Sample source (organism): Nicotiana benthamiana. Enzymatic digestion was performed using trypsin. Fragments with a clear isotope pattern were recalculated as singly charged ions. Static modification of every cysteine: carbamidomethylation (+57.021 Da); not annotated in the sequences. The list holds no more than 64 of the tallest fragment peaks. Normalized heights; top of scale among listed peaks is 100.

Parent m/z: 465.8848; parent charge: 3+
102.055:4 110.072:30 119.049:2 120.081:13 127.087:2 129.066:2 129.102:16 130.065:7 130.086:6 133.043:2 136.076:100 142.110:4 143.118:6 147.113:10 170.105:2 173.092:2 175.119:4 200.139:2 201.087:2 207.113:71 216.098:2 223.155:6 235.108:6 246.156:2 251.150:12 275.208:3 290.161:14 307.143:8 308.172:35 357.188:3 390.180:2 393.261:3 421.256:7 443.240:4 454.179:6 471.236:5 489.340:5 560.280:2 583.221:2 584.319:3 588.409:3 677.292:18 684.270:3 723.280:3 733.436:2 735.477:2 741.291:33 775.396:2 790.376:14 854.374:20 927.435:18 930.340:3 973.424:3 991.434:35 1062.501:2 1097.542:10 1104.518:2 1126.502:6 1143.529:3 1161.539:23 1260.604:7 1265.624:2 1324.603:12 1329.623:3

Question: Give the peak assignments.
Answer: imm E (102.055), imm H (110.072), y1-H2O+ (129.102), y1-NH3+ (130.086), imm C(cam) (133.043), imm Y (136.076), y1+ (147.113), a2+ (207.113), int(IH-CO) (223.155), b2+ (235.108), int(IH) (251.150), y2+ (307.143), int(GIH) (308.172), y3-CH4SO+ (390.180), int(GIHL) (421.256), y3+ (454.179), int(YGIH) (471.236), y4+ (583.221), y6-CH4SO+ (677.292), y5+ (684.270), y6-H2O+ (723.280), y6+ (741.291), y7-CH4SO+ (790.376), y7+ (854.374), y8-CH4SO+ (927.435), y8-H2O+ (973.424), y8+ (991.434), y10-CH4SO+ (1097.542), y9+ (1104.518), y10-H2O+ (1143.529), y10+ (1161.539), y11-CH4SO+ (1260.604), y11+ (1324.603)

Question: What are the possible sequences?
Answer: AYGIHLGTEM(ox)CK
Estimated confidence: almost certain, 99%